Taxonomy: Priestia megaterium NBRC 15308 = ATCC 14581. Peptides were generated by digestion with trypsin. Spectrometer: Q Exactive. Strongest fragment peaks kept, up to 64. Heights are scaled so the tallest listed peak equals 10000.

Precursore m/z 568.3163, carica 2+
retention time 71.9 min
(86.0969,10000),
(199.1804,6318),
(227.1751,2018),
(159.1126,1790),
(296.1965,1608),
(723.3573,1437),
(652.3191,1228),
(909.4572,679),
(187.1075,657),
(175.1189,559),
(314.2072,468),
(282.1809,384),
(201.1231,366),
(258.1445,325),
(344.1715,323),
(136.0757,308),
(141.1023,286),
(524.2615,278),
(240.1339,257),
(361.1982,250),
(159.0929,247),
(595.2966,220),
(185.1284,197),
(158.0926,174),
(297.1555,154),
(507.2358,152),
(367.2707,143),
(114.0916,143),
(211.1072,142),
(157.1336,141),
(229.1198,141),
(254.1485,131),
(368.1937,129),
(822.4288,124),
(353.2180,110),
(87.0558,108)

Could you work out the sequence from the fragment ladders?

Neutral precursor mass: 1134.618 Da, from m/z 568.3163 at charge 2+.

y ladder as read from the C-terminus, with water plus a proton (19.018) as the base:
y1 175.1189: +156.1011 = R
y2 361.1982: +186.0793 = W
y3 524.2615: +163.0633 = Y
y4 595.2966: +71.0351 = A
y5 652.3191: +57.0225 = G
y6 723.3573: +71.0382 = A
y7 822.4288: +99.0715 = V
y8 909.4572: +87.0284 = S
How far from the last y ion to MH+? 226.17 = a gap consistent with L/I + L/I

In the b series, reading runs from the N-terminus and begins at a proton (1.007):
b2 227.1751: +226.1678 = a gap consistent with L/I + L/I
b3 314.2072: +87.0321 = S

From these steps alone: [226.1678 Da]SVAGAYWR.

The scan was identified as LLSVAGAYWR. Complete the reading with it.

226.1678 Da is LL, whose residues add up to 226.168.
The peptide's calculated mass is 1134.619 Da.

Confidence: 0.99
Explained peaks: y_1 (175.1189) | y_2 (361.1982) | y_3 (524.2615) | y_4 (595.2966) | y_5 (652.3191) | y_6 (723.3573) | y_7 (822.4288) | y_8 (909.4572) | b_2 (227.1751) | b_3 (314.2072) | y_1-NH3 (158.0926) | y_2-NH3 (344.1715) | y_3-NH3 (507.2358) | b_3-H2O (296.1965) | a_2 (199.1804) | int(SV-CO) (159.1126) | int(SV) (187.1075) | int(LS) (201.1231) | int(SVA-H2O) (240.1339) | int(SVA) (258.1445) | Imm-L/I (86.0969) | Imm-Y (136.0757) | Imm-W (159.0929)